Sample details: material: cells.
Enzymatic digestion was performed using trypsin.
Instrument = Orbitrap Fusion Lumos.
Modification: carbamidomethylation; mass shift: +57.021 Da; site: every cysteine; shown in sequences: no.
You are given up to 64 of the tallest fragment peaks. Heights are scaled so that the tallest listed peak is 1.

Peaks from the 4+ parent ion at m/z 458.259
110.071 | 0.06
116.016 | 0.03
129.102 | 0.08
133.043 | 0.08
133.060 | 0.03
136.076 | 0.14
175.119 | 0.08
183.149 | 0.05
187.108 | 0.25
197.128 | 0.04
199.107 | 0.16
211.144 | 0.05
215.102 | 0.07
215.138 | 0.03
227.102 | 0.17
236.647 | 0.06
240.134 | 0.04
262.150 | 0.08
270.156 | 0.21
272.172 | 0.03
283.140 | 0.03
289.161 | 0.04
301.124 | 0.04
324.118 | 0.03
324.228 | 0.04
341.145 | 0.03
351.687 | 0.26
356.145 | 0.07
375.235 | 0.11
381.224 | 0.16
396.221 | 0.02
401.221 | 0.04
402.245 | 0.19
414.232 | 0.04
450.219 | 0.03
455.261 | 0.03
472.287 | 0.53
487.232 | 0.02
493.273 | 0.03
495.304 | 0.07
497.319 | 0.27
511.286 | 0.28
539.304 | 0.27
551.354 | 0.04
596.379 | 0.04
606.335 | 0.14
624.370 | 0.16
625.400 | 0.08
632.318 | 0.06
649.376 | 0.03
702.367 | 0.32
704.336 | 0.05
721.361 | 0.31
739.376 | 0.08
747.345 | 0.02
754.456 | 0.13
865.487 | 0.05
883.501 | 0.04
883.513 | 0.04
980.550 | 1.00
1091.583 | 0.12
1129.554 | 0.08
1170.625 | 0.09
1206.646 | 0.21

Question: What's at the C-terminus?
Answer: Arginine, R.

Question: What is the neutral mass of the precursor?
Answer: Evaluating 4 × (m/z − 1.00728) gives 1829.007 Da.

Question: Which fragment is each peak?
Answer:
175.119,y1
272.172,y2
497.319,y4
754.456,y6
883.501,y7
980.550,y8
1206.646,y10
511.286,b5
624.370,b6
865.487,y7-H2O
1091.583,y9-H2O
283.140,b3-H2O
493.273,b5-H2O
596.379,a6
324.228,internal PLL
356.145,internal EPE

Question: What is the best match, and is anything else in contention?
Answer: DGKPLLPEPEEKPKPR (99%)
Likely also present: EIRPQDCPISR (3+), giving y2 262.150, y3 375.235, y4 472.287, y5 632.318, b6 739.376, y6 747.345